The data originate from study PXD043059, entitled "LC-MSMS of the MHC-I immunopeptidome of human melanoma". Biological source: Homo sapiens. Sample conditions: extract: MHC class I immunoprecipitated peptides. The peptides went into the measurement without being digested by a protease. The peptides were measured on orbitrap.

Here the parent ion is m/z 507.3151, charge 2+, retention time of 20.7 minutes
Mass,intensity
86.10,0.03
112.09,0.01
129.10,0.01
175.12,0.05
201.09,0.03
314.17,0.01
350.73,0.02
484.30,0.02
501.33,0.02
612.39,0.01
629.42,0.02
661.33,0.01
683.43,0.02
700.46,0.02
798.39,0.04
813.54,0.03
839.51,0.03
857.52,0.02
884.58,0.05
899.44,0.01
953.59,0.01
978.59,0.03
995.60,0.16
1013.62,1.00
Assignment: EAIAKGIRR 99%
PTMs: none | Molecular formula: C43H80N16O12 | Calculated mass: 1012.6142 Da | Mass error: +1.5 ppm | Bonds covered: 6 of 8 | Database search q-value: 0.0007 | Species: Homo sapiens | Observed mass: 1012.616 Da
Fragment assignments:
86.10 → immonium L/I
112.09 → immonium R-NH3
175.12 → y1
201.09 → b2
314.17 → b3
350.73 → y6 2+
484.30 → y4-NH3
501.33 → y4
612.39 → y5-NH3
629.42 → y5
683.43 → y6-NH3
700.46 → y6
813.54 → y7
839.51 → b8
884.58 → y8
1013.62 → precursor